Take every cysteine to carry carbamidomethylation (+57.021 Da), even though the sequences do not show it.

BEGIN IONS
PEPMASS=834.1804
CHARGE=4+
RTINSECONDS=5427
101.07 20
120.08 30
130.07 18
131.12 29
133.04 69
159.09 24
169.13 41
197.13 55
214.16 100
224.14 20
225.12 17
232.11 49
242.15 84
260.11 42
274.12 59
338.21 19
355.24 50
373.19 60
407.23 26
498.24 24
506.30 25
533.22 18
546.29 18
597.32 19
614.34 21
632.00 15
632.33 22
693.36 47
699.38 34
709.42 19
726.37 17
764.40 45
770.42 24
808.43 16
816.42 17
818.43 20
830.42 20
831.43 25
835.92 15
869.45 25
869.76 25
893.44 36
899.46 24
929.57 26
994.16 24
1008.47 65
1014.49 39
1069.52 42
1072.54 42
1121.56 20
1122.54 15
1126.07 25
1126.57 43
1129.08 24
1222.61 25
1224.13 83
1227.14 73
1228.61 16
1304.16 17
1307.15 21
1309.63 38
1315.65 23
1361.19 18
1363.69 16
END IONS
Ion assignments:
y4 546.29
y5 +F 693.36
y6 +A 764.40
y7 +E 893.44
y8 +D 1008.47
y9 +L 1121.56
y10 +T 1222.61
y11 +S 1309.63
y19++ 1069.52
y20++ +I 1126.07
y22++ +PV 1224.13
y22+++ 816.42
y23+++ +C 869.76
b2 +QL 242.15
b3 +I 355.24
b5 +CV 614.34
b2-H2O 224.14
b2-NH3 225.12
b3-NH3 338.21
b4-NH3 498.24
b5-NH3 597.32
b6-H2O 709.42
b7-H2O 869.45
a1 101.07
a2 214.16
int PV-CO 169.13
int PV 197.13
int CV-CO 232.11
int CV 260.11
int IC 274.12
int ICV 373.19
int CVLC 533.22
imm F 120.08
imm C(cam) 133.04
y20++ iso1 1126.57
Proposed peptides: {"QLICVLCPVIGAHQGHQLSTLDEAFEELR": 0.99}
Formula: C145H233N41O45S2
Precursor error: +8.4 ppm
Bonds covered: 15 of 28
Protein: Tripartite motif-containing protein 44 (TRIM44, Q96DX7)
Taxon: Homo sapiens
Precursor neutral mass: 3332.692 Da
Residues the ladder does not order: Q1-L2, C4-V5, P8-V9, G11-L18, E26-R29

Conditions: Source organism: Homo sapiens. The sample: extract: whole proteome; method: triplex SILAC (light/medium/heavy), basic reversed-phase fractionation, Q Exactive; silac mix: light DMSO, medium lenalidomide 1 uM, heavy lenalidomide 10 uM; fraction: 22. Proteins were proteolysed with trypsin. The method of fragmentation was HCD.